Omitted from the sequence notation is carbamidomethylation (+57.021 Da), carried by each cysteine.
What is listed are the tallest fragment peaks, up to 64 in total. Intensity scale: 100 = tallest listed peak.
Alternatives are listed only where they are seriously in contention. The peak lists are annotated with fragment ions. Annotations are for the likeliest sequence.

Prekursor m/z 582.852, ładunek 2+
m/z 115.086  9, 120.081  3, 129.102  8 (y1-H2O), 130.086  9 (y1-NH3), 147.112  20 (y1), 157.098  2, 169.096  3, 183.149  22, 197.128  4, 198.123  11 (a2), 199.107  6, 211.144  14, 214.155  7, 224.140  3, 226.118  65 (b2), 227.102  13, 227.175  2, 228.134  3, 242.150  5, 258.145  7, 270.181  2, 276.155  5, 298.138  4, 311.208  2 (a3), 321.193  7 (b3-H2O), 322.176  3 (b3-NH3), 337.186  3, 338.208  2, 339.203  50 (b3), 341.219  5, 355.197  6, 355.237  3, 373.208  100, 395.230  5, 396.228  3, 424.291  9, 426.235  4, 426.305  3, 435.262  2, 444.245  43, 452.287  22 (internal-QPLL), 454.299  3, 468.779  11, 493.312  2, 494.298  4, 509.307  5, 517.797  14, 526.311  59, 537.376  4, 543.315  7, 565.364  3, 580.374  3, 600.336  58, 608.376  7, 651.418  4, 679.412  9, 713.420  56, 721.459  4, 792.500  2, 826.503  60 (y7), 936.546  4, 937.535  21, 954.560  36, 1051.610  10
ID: QPLEVQPLLK
Reliability: 70%
Not ruled out: another sequence or form - 30%
Precursor neutral mass: 1163.689 Da

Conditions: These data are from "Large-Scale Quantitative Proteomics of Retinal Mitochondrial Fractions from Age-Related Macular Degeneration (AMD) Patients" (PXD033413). The sample was sourced from Homo sapiens. Sample details: material: retinal pigment epithelium, organelle-enriched fraction; clinical group: no AMD (Minnesota Grading System stage 1). The proteins had been digested by trypsin. MS instrument: Orbitrap Fusion Lumos.